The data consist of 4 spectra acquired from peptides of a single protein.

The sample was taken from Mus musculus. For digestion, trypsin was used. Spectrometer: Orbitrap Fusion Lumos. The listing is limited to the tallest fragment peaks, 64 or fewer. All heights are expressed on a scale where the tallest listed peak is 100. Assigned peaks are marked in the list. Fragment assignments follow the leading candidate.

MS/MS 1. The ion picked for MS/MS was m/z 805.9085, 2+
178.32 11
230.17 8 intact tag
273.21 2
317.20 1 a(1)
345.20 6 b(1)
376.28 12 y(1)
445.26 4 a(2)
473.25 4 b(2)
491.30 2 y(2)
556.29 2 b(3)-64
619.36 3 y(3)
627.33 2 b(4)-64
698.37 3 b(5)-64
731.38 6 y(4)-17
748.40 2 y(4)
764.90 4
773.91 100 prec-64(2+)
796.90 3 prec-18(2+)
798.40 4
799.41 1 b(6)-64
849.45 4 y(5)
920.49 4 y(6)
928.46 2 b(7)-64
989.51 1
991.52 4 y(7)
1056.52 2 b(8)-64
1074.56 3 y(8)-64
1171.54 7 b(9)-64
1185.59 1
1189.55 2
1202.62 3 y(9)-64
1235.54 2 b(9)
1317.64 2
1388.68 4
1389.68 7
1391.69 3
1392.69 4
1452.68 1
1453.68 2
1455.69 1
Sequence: (+229.16)-DQM(+15.99)AATEQDK(+229.16)
ID confidence: 99%

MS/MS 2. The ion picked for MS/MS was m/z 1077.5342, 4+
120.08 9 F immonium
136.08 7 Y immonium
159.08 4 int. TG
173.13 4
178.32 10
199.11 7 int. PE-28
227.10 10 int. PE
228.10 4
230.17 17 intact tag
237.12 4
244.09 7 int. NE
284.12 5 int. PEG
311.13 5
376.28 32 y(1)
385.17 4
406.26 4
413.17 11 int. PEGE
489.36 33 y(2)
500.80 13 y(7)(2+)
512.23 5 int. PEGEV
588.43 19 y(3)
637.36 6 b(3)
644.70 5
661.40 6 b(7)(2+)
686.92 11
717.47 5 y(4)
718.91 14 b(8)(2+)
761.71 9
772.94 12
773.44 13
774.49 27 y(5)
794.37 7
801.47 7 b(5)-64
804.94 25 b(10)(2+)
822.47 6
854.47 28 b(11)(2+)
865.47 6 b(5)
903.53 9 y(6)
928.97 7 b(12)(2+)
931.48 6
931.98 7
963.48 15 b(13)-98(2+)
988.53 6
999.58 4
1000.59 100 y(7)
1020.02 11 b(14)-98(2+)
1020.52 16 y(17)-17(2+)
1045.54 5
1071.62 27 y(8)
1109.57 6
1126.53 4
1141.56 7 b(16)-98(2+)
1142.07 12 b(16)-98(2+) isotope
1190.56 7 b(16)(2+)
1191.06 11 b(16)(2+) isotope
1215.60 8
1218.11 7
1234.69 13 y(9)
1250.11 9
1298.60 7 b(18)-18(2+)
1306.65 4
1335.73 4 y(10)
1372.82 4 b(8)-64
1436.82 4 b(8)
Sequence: (+229.16)-M(+15.99)FIIDK(+229.16)VDGDVC(+45.99)S(+79.97)LNEFSITGSTYAPEGEVLK(+229.16)
ID confidence: 98%

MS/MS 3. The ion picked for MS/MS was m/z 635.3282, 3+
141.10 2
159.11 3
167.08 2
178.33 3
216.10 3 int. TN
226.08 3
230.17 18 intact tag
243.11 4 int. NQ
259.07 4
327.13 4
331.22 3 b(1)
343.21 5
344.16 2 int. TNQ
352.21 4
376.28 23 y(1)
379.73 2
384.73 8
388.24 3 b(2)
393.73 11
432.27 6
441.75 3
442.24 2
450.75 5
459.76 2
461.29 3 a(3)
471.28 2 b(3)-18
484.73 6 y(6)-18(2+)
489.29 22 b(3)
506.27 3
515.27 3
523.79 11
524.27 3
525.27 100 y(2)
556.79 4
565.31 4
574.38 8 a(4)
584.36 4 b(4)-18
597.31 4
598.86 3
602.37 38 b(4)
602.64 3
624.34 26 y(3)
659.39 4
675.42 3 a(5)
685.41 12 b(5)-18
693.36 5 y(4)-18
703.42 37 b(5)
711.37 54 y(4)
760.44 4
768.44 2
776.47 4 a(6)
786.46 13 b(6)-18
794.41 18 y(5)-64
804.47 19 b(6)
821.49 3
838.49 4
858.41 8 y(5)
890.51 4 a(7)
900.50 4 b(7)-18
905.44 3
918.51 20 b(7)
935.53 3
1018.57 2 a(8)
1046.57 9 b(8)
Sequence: (+229.16)-TGTLTTNQM(+15.99)SVC(+45.99)K(+229.16)
ID confidence: 99%

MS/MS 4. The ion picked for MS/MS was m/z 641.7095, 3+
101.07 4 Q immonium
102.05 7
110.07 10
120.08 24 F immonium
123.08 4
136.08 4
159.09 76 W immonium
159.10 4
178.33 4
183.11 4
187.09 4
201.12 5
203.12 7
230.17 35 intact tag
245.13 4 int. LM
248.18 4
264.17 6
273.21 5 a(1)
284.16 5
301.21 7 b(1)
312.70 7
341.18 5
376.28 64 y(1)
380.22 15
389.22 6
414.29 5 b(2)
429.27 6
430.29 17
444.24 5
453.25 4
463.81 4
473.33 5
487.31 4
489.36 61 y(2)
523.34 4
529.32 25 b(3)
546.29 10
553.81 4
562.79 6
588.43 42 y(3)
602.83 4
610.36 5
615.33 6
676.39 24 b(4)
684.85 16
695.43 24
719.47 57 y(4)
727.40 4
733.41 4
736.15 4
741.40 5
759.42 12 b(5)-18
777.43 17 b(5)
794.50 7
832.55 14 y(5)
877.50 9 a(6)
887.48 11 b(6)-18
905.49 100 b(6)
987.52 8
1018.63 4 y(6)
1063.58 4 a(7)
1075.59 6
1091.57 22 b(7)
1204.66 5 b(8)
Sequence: (+229.16)-ALDFTQWLMVLK(+229.16)
ID confidence: 99%

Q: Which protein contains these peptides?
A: Sarcoplasmic/endoplasmic reticulum calcium ATPase 1 (Atp2a1, Q8R429).

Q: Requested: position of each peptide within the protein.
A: DQMAATEQDK (237-246), TGTLTTNQMSVCK (353-365), MFIIDKVDGDVCSLNEFSITGSTYAPEGEVLK (366-397), ALDFTQWLMVLK (961-972).

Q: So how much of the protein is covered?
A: They cover 67 of 994 residues (7%).